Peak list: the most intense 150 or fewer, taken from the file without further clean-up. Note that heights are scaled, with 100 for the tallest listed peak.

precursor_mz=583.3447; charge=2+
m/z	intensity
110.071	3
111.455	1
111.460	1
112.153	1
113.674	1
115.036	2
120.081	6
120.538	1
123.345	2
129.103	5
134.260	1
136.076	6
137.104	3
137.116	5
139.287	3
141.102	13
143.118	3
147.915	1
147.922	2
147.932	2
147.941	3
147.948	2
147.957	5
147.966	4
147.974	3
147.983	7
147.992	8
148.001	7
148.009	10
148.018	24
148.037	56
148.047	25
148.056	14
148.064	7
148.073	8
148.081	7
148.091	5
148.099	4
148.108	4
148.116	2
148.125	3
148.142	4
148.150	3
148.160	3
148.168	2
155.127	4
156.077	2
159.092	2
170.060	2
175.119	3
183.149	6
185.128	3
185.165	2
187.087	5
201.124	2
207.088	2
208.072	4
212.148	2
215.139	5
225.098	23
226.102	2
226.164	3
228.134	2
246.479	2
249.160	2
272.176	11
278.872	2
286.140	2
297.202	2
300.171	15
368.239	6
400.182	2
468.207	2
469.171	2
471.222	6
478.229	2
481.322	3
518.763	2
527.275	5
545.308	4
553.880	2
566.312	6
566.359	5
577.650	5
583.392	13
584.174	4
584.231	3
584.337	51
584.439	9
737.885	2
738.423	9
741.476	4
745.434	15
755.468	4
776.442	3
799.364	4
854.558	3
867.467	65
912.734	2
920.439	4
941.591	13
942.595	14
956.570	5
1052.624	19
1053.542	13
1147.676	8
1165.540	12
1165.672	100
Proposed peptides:
#1 SHSIFLINVK[+8.0142] [0.75]
Peak identities:
- H immonium, 110.071
- F immonium, 120.081
- y1-H2O, 137.116
- y1, 155.127
- b2-H2O, 207.088
- b2, 225.098
- b2 13C, 226.102
- y3, 368.239
- y4, 481.322
- y6, 741.476
- y7, 854.558
- y8, 941.591
- y8 13C, 942.595

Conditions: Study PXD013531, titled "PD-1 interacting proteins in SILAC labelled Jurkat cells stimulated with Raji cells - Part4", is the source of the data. Organism(s): Homo sapiens. Jurkat-PD-1-OST cells mixed with SILAC heavy (Lys8/Arg10) Raji cells plus SEE, lysed in n-dodecyl-β-maltoside, Strep-Tactin affinity purification, trypsin digestion; Orbitrap Fusion Lumos HCD data-dependent acquisition. Sample details: strain: Jurkat T cells with heavy-labelled Raji B cells; material: PD-1-OST affinity-purified complexes from cell lysate; extract: Strep-Tactin affinity purification. Proteins were subjected to digestion with trypsin. Instrument | Orbitrap Fusion Lumos. Multiply charged fragments may be listed at their singly charged m/z, since the data were charge-deconvoluted.